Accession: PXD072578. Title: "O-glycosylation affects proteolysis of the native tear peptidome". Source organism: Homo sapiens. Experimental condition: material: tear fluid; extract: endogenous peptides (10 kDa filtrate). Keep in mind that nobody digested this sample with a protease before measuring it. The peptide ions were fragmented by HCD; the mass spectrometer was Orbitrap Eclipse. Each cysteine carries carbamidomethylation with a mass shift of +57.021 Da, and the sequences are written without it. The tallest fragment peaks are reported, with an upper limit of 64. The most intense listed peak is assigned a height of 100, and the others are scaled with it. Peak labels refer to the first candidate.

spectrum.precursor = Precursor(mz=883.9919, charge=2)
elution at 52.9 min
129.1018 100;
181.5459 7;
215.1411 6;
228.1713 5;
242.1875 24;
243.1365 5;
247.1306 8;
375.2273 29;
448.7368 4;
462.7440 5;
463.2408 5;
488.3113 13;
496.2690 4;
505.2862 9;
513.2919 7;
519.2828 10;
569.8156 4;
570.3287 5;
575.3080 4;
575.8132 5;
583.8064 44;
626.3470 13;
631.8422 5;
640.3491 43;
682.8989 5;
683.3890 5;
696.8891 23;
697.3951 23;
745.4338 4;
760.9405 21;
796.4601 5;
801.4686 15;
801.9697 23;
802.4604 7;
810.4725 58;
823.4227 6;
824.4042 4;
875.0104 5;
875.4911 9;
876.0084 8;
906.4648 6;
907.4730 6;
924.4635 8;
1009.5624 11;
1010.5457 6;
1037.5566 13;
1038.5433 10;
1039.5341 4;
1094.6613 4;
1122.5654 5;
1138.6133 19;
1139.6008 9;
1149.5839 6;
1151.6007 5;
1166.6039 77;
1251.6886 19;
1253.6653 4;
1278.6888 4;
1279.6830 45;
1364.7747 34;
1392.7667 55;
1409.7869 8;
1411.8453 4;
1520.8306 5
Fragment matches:
| m/z | ion |
|---|---|
| 247.1306 | y2 +VE |
| 375.2273 | y3 +K |
| 488.3113 | y4 +L |
| 513.2919 | b4 |
| 823.4227 | b6 +FY |
| 924.4635 | b7 +T |
| 462.7440 | b7 2+ |
| 1037.5566 | b8 +I |
| 519.2828 | b8 2+ |
| 1166.6039 | b9 +E |
| 583.8064 | b9 2+ |
| 1279.6830 | b10 +I |
| 640.3491 | b10 2+ |
| 1392.7667 | b11 +L |
| 696.8891 | b11 2+ |
| 760.9405 | b12 2+ +K |
| 810.4725 | b13 2+ +V |
| 697.3951 | y11-NH3 2+ |
| 496.2690 | b4-NH3 |
| 906.4648 | b7-H2O |
| 1149.5839 | b9-NH3 |
| 631.8422 | b10-NH3 2+ |
| 801.4686 | b13-H2O 2+ |
| 801.9697 | b13-NH3 2+ |
| 1009.5624 | a8 |
| 1138.6133 | a9 |
| 1251.6886 | a10 |
| 1364.7747 | a11 |
| 875.4911 | prec-NH3 2+ |
| 215.1411 | internal-TI |
| 228.1713 | internal-KV |
| 242.1875 | internal-LK |
| 243.1365 | internal-IE |
| 907.4730 | b7-H2O 13C |
Top hit: KNNRFYTIEILKVE
Confidence: 0.99
PTMs: none; Formula: C81H131N21O23; Calculated mass: 1765.9727 Da; Mass error: -1.9 ppm; Explained intensity: 72%; Bond coverage: 9 of 13; Source protein: Prolactin-inducible protein (PIP, P12273); Species: Homo sapiens; Order not fixed by the main ion series: K1-R4, F5-Y6